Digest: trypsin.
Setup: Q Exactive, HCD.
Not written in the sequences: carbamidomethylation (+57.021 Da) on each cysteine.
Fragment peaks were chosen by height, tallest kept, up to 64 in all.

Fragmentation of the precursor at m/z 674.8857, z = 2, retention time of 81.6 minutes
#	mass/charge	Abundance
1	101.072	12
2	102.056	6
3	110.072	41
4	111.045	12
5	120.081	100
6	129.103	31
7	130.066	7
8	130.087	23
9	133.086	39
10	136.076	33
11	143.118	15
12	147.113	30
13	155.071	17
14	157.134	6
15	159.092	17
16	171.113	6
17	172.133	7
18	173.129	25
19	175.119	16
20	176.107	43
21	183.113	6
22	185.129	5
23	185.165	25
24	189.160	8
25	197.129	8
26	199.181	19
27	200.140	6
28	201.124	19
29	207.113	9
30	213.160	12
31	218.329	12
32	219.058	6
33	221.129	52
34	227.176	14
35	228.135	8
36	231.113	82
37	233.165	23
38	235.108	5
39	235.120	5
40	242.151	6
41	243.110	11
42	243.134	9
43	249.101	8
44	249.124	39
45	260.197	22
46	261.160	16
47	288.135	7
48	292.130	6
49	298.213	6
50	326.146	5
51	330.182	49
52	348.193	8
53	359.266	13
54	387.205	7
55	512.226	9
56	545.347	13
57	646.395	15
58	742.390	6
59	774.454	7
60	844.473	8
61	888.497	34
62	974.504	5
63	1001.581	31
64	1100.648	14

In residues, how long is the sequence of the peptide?
It contains 11 residues.

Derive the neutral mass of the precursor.
A neutral mass of 1347.757 Da follows from (m/z − 1.00728) × 2.

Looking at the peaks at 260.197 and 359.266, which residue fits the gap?
Between the peaks lies a gap of 99.069, matching valine (V), for which the residue mass is 99.068.

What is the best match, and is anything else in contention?
- FTVLNQTWVLK - 99%

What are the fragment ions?
101.07: immonium Q, 120.08: immonium F, 129.10: y1-H2O, 130.09: y1-NH3, 147.11: y1, 159.09: immonium W, 173.13: internal-TV-CO, 183.11: internal-TV-H2O, 185.17: internal-VL-CO, 200.14: internal-LN-CO, 201.12: internal-TV, 213.16: internal-VL, 221.13: a2, 228.14: internal-LN, 231.11: b2-H2O, 243.11: internal-NQ, 249.12: b2, 260.20: y2, 288.14: internal-TW, 330.18: b3-H2O, 348.19: b3, 359.27: y3, 387.21: internal-TWV, 545.35: y4, 646.40: y5, 774.45: y6, 888.50: y7, 1001.58: y8, 1100.65: y9